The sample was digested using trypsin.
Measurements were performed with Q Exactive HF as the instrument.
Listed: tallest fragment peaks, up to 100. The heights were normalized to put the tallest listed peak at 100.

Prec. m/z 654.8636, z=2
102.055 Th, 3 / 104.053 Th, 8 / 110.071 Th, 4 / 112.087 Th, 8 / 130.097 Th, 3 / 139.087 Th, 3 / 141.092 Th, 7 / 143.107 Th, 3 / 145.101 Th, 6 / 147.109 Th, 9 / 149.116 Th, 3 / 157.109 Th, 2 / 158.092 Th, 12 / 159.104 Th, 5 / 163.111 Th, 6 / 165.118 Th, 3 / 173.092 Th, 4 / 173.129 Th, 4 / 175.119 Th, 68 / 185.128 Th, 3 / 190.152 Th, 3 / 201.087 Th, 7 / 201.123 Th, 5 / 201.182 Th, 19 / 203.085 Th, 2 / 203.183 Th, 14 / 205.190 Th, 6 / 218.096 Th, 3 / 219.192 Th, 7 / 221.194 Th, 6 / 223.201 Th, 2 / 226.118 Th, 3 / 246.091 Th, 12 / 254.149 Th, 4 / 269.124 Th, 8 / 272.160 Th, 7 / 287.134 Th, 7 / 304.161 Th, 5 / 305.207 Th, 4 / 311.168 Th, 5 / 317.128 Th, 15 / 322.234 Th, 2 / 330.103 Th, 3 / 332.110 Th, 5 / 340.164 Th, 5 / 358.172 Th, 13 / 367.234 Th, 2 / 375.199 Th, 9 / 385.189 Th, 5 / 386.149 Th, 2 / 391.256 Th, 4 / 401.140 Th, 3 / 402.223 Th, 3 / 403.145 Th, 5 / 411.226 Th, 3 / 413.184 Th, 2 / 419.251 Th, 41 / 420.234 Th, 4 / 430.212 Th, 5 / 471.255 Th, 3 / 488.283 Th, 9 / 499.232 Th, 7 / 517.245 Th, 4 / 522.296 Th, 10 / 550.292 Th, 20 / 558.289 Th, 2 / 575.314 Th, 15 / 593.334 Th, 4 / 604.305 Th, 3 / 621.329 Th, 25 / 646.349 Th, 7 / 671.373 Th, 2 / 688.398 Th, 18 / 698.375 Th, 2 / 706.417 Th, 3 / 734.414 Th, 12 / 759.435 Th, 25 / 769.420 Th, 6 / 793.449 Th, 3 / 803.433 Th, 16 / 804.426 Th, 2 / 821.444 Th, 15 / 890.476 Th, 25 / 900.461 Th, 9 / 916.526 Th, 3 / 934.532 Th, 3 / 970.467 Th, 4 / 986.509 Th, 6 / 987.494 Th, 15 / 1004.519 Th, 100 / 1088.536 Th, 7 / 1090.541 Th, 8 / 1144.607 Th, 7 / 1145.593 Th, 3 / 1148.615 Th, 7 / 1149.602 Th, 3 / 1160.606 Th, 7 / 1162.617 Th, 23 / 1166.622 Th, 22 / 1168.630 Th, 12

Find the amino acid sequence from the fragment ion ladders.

The precursor has m/z 654.8636 and charge 2+, which gives a neutral mass of 1307.713 Da.

Stepping through the y ions from the C-terminus, beginning from water plus a proton (19.018):
y1 175.119: +156.101 = R
y2 304.161: +129.042 = E
y3 375.199: +71.038 = A
y4 488.283: +113.084 = L/I
y5 575.314: +87.031 = S
y6 688.398: +113.084 = L/I
y7 759.435: +71.037 = A
y8 890.476: +131.041 = M
MH+ - last y ion: 418.24 = N with the terminal +304.21

b fragments, read from the N-terminus, starting with one proton (1.007):
b1 419.251: +418.244 = N with the terminal +304.21
b2 550.292: +131.041 = M
b3 621.329: +71.037 = A
b4 734.414: +113.085 = L/I
b5 821.444: +87.030 = S
b6 934.532: +113.088 = L/I
From the last b ion to the whole peptide (MH+, less water): 356.18 = an unread stretch

Calculated mass 1307.717 Da; matched peptide (itraq8)-NMALSIAER. Note that the steps do not separate L from I.

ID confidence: 99%
Ions assigned: 175.119 (y1); 304.161 (y2); 375.199 (y3); 488.283 (y4); 575.314 (y5); 688.398 (y6); 759.435 (y7); 890.476 (y8); 419.251 (b1); 550.292 (b2); 621.329 (b3); 734.414 (b4); 821.444 (b5); 934.532 (b6); 157.109 (y1-H2O); 158.092 (y1-NH3); 287.134 (y2-NH3); 358.172 (y3-NH3); 471.255 (y4-NH3); 558.289 (y5-NH3); 671.373 (y6-NH3); 604.305 (b3-NH3); 803.433 (b5-H2O); 804.426 (b5-NH3); 916.526 (b6-H2O); 391.256 (a1); 522.296 (a2); 593.334 (a3); 706.417 (a4); 793.449 (a5); 646.349 (prec-NH3^2); 173.092 (internal-AE-CO); 173.129 (internal-LS-CO); 185.128 (internal-AL); 201.087 (internal-AE); 201.123 (internal-LS); 203.085 (internal-MA); 254.149 (internal-ALS-H2O); 272.160 (internal-ALS); 102.055 (immonium E); 104.053 (immonium M); 112.087 (immonium R-NH3)